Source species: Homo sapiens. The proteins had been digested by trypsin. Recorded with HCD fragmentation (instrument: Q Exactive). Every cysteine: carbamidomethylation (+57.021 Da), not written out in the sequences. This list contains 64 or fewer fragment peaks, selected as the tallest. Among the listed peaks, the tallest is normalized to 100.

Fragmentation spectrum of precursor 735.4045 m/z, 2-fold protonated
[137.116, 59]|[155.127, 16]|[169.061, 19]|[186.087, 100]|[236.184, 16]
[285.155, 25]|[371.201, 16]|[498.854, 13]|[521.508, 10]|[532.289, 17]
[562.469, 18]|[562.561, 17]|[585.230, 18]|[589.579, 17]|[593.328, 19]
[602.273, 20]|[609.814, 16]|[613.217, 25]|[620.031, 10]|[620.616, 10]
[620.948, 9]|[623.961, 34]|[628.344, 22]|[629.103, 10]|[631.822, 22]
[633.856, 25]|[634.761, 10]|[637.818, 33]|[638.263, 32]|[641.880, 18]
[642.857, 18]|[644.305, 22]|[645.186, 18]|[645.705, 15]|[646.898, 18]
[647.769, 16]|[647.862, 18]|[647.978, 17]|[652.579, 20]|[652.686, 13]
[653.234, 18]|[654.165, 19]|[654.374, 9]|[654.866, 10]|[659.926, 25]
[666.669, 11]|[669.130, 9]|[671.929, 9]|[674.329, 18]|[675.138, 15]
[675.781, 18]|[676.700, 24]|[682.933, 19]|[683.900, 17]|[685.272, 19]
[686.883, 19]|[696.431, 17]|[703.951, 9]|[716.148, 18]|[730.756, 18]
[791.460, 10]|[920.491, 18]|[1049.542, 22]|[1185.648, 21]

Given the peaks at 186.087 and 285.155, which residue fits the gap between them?
The gap amounts to 99.068; the matching residue is valine (V) at residue mass 99.068.

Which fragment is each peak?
[(155.127, "y1"), (371.201, "y3"), (791.460, "y7"), (920.491, "y8"), (1049.542, "y9"), (1185.648, "y10"), (593.328, "y10++"), (642.857, "y11++"), (186.087, "b2"), (285.155, "b3"), (137.116, "y1-H2O"), (633.856, "y11-H2O++"), (169.061, "b2-NH3"), (532.289, "b5-H2O")]

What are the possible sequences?
GQVK[Label:13C(6)15N(2)]EEGINK[Label:13C(6)15N(2)]SEK[Label:13C(6)15N(2)] (confident, 99%)

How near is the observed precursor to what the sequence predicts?
Compared with the calculated m/z (735.4047), the error amounts to -0.2 ppm.